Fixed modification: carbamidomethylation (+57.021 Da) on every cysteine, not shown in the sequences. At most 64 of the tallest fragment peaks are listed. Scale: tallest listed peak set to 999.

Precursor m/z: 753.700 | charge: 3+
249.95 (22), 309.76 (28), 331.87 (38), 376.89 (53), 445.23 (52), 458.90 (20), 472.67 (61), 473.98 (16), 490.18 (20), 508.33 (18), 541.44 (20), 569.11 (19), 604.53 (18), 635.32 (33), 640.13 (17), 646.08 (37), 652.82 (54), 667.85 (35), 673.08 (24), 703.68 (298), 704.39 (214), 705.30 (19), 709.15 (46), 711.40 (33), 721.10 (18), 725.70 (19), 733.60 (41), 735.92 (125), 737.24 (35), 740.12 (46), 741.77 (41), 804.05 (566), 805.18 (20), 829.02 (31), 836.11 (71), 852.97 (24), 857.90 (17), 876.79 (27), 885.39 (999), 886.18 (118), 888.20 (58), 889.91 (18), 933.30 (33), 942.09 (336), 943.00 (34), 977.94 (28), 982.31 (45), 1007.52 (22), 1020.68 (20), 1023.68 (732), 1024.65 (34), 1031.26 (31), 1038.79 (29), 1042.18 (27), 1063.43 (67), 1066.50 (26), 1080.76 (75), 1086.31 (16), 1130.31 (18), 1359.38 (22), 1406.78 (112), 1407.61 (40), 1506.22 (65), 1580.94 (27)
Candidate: VNYLYSIPMDYYEKYAAR
Confidence in the match: almost certain, 99%
Could also be: n/a
Mods: none | Bonds covered: 10 of 17 | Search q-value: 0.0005 | Neutral mass: 2258.078 Da
Fragment matches: b3 376.89 | b4 490.18 | b9(2+) 541.44 | b5-18 635.32 | y11(2+) 703.68 | y6 737.24 | b6 740.12 | y13(2+) 804.05 | y14(2+) 885.39 | y15(2+) 942.09 | b16(2+) 1007.52 | y16(2+) 1023.68 | b11 1359.38 | y11 1406.78 | y11 13C 1407.61

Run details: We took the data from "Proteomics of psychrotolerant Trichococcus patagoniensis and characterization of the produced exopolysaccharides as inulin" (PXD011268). Taxon: Trichococcus patagoniensis. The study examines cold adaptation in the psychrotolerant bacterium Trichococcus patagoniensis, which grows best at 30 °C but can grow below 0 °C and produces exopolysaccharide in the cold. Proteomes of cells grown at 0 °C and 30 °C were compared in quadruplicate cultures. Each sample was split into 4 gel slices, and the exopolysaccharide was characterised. Sample details: strain: DSM 18806T; material: cells; treatment: growth at 30 °C; extract: French press lysate, in-gel tryptic digest; fraction: gel slice b. Proteins were proteolysed with trypsin. Instrument: LTQ Orbitrap, CID. Fragment m/z values are accurate only to about 0.5.